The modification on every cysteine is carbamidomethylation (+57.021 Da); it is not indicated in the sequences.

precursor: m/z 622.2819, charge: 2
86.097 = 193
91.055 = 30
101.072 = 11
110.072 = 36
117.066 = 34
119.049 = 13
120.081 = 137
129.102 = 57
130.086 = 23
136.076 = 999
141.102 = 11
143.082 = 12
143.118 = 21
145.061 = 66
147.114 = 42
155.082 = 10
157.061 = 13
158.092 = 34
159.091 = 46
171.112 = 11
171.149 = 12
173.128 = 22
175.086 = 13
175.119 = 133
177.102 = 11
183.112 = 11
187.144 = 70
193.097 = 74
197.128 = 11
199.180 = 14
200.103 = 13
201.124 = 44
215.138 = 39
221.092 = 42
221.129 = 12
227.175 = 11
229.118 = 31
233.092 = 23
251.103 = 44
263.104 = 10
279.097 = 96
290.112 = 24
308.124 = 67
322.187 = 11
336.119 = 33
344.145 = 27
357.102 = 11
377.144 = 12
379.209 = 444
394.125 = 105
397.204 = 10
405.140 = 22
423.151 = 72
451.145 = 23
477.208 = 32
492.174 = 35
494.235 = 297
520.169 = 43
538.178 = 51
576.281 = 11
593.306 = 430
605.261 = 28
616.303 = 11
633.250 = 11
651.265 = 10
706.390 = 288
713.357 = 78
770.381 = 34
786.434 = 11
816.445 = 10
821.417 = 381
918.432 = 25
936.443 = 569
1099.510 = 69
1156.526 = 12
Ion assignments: Imm-Y 136.076, y8+ 936.443, y3+ 379.209, y5+ 593.306, y7+ 821.417, y4+ 494.235, y6+ 706.390, Imm-L/I 86.097, Imm-F 120.081, y1+ 175.119, YDD internal 394.125, YD internal 279.097, GY-CO internal 193.097, b4+ 423.151, y9+ 1099.510, b3+ 308.124, b2+ 145.061, b5+ 538.178, DL-CO internal 201.124, YD-CO internal 251.103, b5-H2O+ 520.169, GY internal 221.092, a2+ 117.066, y1-NH3+ 158.092, GYD internal 336.119, y4-NH3+ 477.208, DL internal 229.118, DDL internal 344.145, y8-H2O+ 918.432, b3-H2O+ 290.112, GYDD internal 451.145, b4-H2O+ 405.140, y10+ 1156.526, y5-NH3+ 576.281, y2+ 322.187, b6-H2O+ 633.250, b6+ 651.265
Interpretation: SGYDDLVDGFR (firm, 99%)
PTMs: none; Formula: C54H78N14O20; Theoretical neutral mass: 1242.5517 Da; Cleavages seen: 10 of 10; From protein: 1,3-beta-glucanosyltransferase (SMACR_06772, A0A8S8ZPZ2); Protein positions: 244-254; Organism: Sordaria macrospora; Precursor neutral mass: 1242.549 Da

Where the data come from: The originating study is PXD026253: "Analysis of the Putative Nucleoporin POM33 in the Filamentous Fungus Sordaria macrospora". The sample was obtained from Sordaria macrospora. The sample: material: mycelium; medium: biomalt maize medium (BMM), liquid; time: 3 days growth; extract: anti-TagRFP-T pulldown, in-gel tryptic digest. Protease: trypsin. MS instrument: Q Exactive HF. Fragment peaks have been charge-reduced to 1+ wherever their charge could be determined.